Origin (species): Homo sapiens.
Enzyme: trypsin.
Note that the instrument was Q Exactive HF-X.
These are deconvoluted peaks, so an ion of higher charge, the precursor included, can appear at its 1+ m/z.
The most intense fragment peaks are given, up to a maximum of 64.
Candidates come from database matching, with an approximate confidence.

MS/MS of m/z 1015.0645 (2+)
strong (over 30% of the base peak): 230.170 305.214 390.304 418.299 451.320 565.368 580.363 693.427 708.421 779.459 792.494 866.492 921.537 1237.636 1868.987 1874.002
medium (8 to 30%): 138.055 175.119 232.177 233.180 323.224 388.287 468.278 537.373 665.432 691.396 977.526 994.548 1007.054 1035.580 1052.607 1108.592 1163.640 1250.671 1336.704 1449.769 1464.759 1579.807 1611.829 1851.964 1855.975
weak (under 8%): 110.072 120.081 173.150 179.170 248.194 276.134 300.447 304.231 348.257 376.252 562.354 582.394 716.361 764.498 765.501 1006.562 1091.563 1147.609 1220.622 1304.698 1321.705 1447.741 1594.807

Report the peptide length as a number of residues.
12 residues in total.

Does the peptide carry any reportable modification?
Yes: a TMTpro tag on the N-terminus and a TMTpro tag on K12.

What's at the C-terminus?
Lysine (K)

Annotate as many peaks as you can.
418.299,b1
693.427,b3
451.320,y1
305.214,cleaved tag
565.368,b2
580.363,y2
792.494,b4
390.304,a1
866.492,y5
921.537,b5
779.459,y4
708.421,y3
1237.636,y8
1035.580,b6
1108.592,y7
1163.640,b7
1250.671,b8
994.548,y6
665.432,a3
1611.829,y11
1336.704,y9
537.373,a2
977.526,y6-NH3
691.396,y3-NH3
1449.769,b10
1464.759,y10
1321.705,b9
1447.741,y10-NH3
276.134,int(FQ)
1091.563,y7-NH3
764.498,a4
1594.807,y11-NH3
562.354,y2-H2O
120.081,imm F

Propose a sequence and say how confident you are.
[TMTpro]-LFQVENQSAQEK[TMTpro]
P(correct): 99%